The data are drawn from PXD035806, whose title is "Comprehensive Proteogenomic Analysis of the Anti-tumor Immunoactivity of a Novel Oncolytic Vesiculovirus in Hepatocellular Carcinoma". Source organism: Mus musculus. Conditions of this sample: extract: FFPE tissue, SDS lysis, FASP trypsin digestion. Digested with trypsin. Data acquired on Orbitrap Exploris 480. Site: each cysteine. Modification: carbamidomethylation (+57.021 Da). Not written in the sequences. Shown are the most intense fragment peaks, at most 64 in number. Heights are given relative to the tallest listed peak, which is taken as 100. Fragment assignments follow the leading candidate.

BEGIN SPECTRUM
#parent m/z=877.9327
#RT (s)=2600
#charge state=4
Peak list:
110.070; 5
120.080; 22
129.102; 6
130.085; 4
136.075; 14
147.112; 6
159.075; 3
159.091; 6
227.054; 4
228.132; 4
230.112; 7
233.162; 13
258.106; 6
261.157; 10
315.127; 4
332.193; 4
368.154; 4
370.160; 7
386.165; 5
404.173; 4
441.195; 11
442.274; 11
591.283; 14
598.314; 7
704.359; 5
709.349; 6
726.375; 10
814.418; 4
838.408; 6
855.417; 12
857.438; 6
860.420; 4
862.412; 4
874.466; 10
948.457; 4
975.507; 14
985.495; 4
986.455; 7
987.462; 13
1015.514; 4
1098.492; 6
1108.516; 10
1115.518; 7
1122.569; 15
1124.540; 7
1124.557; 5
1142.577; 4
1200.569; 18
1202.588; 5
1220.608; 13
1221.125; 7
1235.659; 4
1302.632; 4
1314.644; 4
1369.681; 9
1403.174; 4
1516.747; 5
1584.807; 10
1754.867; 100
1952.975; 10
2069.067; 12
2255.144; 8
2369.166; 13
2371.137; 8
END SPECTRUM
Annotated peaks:
591.283	y6
704.359	y7
874.466	y9
975.507	y10
1122.569	y11
1235.659	y12
1584.807	y15
985.495	y18^2
2069.067	y19
2255.144	y20
2369.166	y21
1220.608	y22^2
404.173	b5
1403.174	b26^2
1516.747	b29^2
230.112	y4-H2O^2
857.438	y9-NH3
1952.975	y18-NH3
258.106	b3-H2O
315.127	b4-H2O
386.165	b5-H2O
228.132	int. GAV
110.070	imm. H
120.080	imm. F
136.075	imm. Y
159.091	imm. W
Assignment: SSTGAVTTSNYANWVQEKPDHLFTGLIGGTSNR
P(correct): 90%
Monoisotopic mass: 3507.7019 Da
Precursor mass error: -0.1 ppm
Intensity explained: 38%
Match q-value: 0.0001